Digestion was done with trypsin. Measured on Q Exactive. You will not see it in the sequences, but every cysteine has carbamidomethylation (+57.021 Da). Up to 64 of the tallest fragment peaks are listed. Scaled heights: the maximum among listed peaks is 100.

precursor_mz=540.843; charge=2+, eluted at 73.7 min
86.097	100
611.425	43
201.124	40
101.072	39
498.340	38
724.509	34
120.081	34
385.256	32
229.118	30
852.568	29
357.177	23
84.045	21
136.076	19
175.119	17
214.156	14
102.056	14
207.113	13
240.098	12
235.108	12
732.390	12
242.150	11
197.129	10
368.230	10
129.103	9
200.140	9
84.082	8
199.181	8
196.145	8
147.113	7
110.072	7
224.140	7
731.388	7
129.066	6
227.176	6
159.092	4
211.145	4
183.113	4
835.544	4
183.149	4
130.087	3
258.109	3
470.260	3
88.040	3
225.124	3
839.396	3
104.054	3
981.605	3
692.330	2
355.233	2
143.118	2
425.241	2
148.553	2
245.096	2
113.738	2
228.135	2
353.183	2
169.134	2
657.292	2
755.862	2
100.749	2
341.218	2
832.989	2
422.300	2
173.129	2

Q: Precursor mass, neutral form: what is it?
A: 1079.671 Da = 2 × (m/z − 1.00728).

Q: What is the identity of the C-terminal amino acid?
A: R, arginine.

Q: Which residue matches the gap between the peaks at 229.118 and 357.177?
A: gap=128.059; residue=glutamine (Q); residue mass=128.059

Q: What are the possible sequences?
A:
  VEQLILPIR (very strong, 99%)

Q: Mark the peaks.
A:
- y(1), 175.119
- y(3), 385.256
- y(4), 498.340
- y(5), 611.425
- y(6), 724.509
- y(7), 852.568
- y(8), 981.605
- b(2), 229.118
- b(3), 357.177
- b(4), 470.260
- y(3)-17, 368.230
- y(7)-17, 835.544
- a(2), 201.124
- internal LP-28, 183.149
- internal LI-28, 199.181
- internal LP, 211.145
- internal QL-28, 214.156
- internal LI, 227.176
- internal EQ-18, 240.098
- internal QL, 242.150
- internal EQ, 258.109
- internal QLI, 355.233
- immonium E-18, 84.045
- immonium L/I, 86.097
- immonium Q, 101.072
- immonium E, 102.056

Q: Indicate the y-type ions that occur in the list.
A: y1, y3, y4, y5, y6, y7 and y8.